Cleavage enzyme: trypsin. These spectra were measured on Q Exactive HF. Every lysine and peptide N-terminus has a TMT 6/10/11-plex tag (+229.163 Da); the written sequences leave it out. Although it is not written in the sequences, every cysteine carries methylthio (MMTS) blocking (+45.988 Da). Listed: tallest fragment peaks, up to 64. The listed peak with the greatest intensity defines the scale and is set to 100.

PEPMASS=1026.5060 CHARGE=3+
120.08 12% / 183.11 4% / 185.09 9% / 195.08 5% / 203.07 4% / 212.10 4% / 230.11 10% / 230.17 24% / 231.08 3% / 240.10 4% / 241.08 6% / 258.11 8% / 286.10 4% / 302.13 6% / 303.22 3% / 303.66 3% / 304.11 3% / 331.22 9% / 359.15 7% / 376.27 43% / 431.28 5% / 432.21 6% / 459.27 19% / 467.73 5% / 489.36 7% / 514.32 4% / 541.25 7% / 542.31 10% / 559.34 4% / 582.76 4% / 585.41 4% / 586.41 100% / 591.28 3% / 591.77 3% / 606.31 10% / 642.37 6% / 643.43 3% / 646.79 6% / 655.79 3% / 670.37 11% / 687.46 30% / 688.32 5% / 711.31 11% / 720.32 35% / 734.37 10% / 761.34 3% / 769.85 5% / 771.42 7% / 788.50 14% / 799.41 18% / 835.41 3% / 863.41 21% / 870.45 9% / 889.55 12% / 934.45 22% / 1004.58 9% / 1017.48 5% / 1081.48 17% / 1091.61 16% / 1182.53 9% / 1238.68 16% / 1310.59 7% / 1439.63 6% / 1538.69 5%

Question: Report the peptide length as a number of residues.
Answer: The peptide has 23 residues.

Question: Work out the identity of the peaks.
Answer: 120.08 -> imm(F), 203.07 -> internal SD, 212.10 -> internal TQ-H2O, 230.11 -> internal TQ, 230.17 -> intact tag, 240.10 -> internal QE-H2O, 258.11 -> internal QE, 286.10 -> internal SDT-H2O, 302.13 -> internal VSD, 303.22 -> a1, 304.11 -> internal SDT, 331.22 -> b1, 359.15 -> internal TQE, 376.27 -> y1, 431.28 -> a2, 459.27 -> b2, 489.36 -> y2, 542.31 -> b3-CH4SO, 586.41 -> y3, 606.31 -> b3, 670.37 -> b4-CH4SO, 687.46 -> y4, 734.37 -> b4, 788.50 -> y5, 799.41 -> b5-CH4SO, 835.41 -> a5, 863.41 -> b5, 870.45 -> b6-CH4SO, 889.55 -> y6, 934.45 -> b6, 1004.58 -> y7, 1017.48 -> b7-CH4SO, 1081.48 -> b7, 1091.61 -> y8, 1182.53 -> b8, 1238.68 -> y9, 1310.59 -> b9, 1439.63 -> b10, 1538.69 -> b11

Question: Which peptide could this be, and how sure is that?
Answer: TQM[Oxidation]QEAM[Oxidation]TQEVSDVFSDTTTPIK
Est. probability: 99%
Other possibilities: none

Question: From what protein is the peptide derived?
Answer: Vinculin (Vcl, P85972, Rattus norvegicus), residues 585 to 607.

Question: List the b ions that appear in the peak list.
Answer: b1, b2, b3, b4, b5, b6, b7, b8, b9, b10 and b11.

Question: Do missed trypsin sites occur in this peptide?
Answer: Missed cleavages: none.

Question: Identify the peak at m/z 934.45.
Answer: The m/z 934.45 peak is b6, meaning the first 6 residues (TQMQEA), charge 1+.